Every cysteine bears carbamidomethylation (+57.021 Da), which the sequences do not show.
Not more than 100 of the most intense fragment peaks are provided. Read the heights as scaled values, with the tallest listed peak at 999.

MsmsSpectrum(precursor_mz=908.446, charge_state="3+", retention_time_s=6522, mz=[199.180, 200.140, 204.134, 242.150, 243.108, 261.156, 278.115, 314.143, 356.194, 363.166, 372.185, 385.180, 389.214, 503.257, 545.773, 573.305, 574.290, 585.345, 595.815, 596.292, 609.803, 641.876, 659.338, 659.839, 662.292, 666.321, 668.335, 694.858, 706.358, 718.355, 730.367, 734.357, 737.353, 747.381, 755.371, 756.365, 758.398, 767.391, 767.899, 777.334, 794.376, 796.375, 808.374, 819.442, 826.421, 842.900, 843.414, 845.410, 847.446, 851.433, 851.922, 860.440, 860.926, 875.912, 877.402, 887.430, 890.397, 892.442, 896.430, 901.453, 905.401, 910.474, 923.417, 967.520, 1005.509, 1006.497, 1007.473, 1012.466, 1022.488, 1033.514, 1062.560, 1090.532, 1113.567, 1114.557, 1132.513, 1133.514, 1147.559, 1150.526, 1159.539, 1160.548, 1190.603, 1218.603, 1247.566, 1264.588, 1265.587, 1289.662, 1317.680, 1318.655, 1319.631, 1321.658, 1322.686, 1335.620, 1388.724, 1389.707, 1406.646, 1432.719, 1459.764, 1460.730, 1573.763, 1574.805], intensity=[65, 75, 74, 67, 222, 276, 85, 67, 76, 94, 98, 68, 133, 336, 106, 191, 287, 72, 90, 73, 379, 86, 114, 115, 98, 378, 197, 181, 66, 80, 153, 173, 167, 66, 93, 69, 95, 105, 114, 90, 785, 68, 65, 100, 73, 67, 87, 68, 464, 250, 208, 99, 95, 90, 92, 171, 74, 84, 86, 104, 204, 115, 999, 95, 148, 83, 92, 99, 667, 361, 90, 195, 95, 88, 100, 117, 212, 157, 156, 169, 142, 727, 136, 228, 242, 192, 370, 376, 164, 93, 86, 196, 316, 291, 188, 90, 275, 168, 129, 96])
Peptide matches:
  RFPEGFLWGGAVAANQVEGAYNQGGK, probability 99%
Theoretical neutral mass: 2722.3252 Da
Bonds covered: 19 of 25
Protein match: Aryl-phospho-beta-d-glucosidase (BATR1942_17655, A0ABN3ZHN1)
Position in protein: 7-32
Taxon: Bacillus atrophaeus
Precursor neutral mass: 2722.316 Da
Peak labels: 204.134 (y2), 242.150 (int. AVA), 243.108 (int. NQ), 261.156 (y3), 278.115 (int. YN), 314.143 (int. ANQ), 356.194 (int. VAAN), 372.185 (y4-NH3), 385.180 (int. AANQ), 389.214 (y4), 503.257 (y5), 545.773 (b9^2), 574.290 (b10^2), 609.803 (b11^2), 659.338 (b12^2), 659.839 (b12^2 13C), 666.321 (y6), 694.858 (b13^2), 730.367 (b14^2), 734.357 (b6), 737.353 (y7), 794.376 (y8), 842.900 (b16-NH3^2), 847.446 (b7), 851.433 (b16^2), 892.442 (b17-NH3^2), 905.401 (y9-H2O), 923.417 (y9), 1022.488 (y10), 1033.514 (b8), 1090.532 (b9), 1133.514 (y11-NH3), 1147.559 (b10), 1150.526 (y11), 1159.539 (b22-NH3^2), 1190.603 (a11), 1218.603 (b11), 1247.566 (y12-NH3), 1264.588 (y12), 1265.587 (y12 13C), 1317.680 (b12), 1335.620 (y13), 1388.724 (b13), 1406.646 (y14), 1459.764 (b14), 1573.763 (b15)

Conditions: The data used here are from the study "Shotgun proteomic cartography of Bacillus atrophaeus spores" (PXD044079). Species of origin: Bacillus atrophaeus ATCC 9372. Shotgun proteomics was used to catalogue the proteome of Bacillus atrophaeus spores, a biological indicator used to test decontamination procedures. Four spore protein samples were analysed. Experimental condition: strain: ATCC 9372; material: spores; extract: SDS-PAGE single band, trypsin digest. enzyme=trypsin. Mass spectrometer used: Q Exactive HF.